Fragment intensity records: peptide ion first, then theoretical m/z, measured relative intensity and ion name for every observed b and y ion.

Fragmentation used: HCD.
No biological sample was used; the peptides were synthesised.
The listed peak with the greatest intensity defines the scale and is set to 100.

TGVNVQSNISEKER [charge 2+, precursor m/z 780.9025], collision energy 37
159.076(23) [b2]
175.119(28) [y1]
258.145(31) [b3]
304.162(6) [y2]
372.188(33) [b4]
432.257(18) [y3]
471.256(15) [b5]
648.331(34) [y5]
761.415(17) [y6]
875.458(29) [y7]
962.490(96) [y8]
1090.549(100) [y9]
1189.617(33) [y10]
1303.660(30) [y11]

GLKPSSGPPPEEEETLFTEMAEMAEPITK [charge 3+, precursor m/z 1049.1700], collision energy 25
147.113(5) [y1]
171.113(1) [b2]
248.160(20) [y2]
299.208(3) [b3]
361.245(2) [y3]
411.229(1) [b9^2]
458.297(100) [y4]
483.293(1) [b5]
560.772(1) [y10^2]
570.325(6) [b6]
587.340(24) [y5]
627.346(7) [b7]
653.320(1) [b13^2]
658.377(28) [y6]
675.818(2) [y12^2]
724.399(3) [b8]
749.352(5) [y13^2]
768.365(8) [b15^2]
789.417(28) [y7]
821.452(4) [b9]
824.907(6) [b16^2]
898.441(5) [b17^2]
918.460(41) [y8]
948.965(4) [b18^2]
989.497(44) [y9]
1013.486(6) [b19^2]
1047.547(4) [b11]
1079.006(3) [b20^2]
1114.503(4) [y19^2]
1114.525(4) [b21^2]
1120.538(32) [y10]
1176.589(3) [b12]
1179.046(4) [b22^2]
1211.556(2) [y21^2]
1244.567(3) [b23^2]
1249.580(21) [y11]
1260.082(1) [y22^2]
1280.085(2) [b24^2]
1288.593(2) [y23^2]
1305.632(3) [b13]
1350.628(32) [y12]
1424.151(2) [y26^2]
1434.675(4) [b14]
1497.696(22) [y13]
1535.722(3) [b15]
1610.780(3) [y14]
1648.807(5) [b16]
1711.828(2) [y15]
1795.875(2) [b17]

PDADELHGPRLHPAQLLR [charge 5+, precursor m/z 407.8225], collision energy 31
175.119(54) [y1]
201.147(4) [y3^2]
213.087(34) [b2]
284.124(20) [b3]
288.203(74) [y2]
349.221(40) [y6^2]
363.509(5) [b10^3]
389.672(12) [b7^2]
399.151(38) [b4]
401.287(93) [y3]
418.183(5) [b8^2]
419.923(5) [y11^3]
446.890(100) [b12^3]
465.609(46) [y12^3]
479.241(7) [b13^3]
502.920(12) [b14^3]
528.194(22) [b5]
529.346(95) [y4]
544.760(19) [b10^2]
546.318(8) [y14^3]
584.660(16) [y15^3]
600.383(43) [y5]
600.870(10) [y10^2]
601.302(10) [b11^2]
629.381(29) [y11^2]
641.278(6) [b6]
669.831(65) [b12^2]
697.436(18) [y6]
697.910(13) [y12^2]

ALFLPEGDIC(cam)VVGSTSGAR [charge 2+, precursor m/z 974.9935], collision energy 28
175.119(3) [y1]
185.128(16) [b2]
303.178(1) [y3]
332.197(90) [b3]
390.210(2) [y4]
445.281(8) [b4]
491.257(3) [y5]
542.334(1) [b5]
578.289(3) [y6]
635.311(19) [y7]
734.379(12) [y8]
752.857(92) [y15^2]
809.399(22) [y16^2]
833.448(5) [y9]
843.425(2) [b8]
882.933(2) [y17^2]
956.509(2) [b9]
993.478(18) [y10]
1106.562(8) [y11]
1116.539(1) [b10]
1221.589(4) [y12]
1278.611(13) [y13]
1314.676(1) [b12]
1407.653(6) [y14]
1504.706(100) [y15]
1617.790(3) [y16]

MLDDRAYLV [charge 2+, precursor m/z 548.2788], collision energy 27
118.086(26) [y1]
231.170(25) [y2]
245.132(18) [b2]
351.666(2) [b6^2]
433.197(13) [b7^2]
621.372(3) [y5]
631.287(4) [b5]
702.324(10) [b6]
736.399(13) [y6]
851.426(100) [y7]
865.387(93) [b7]
964.510(35) [y8]
978.471(54) [b8]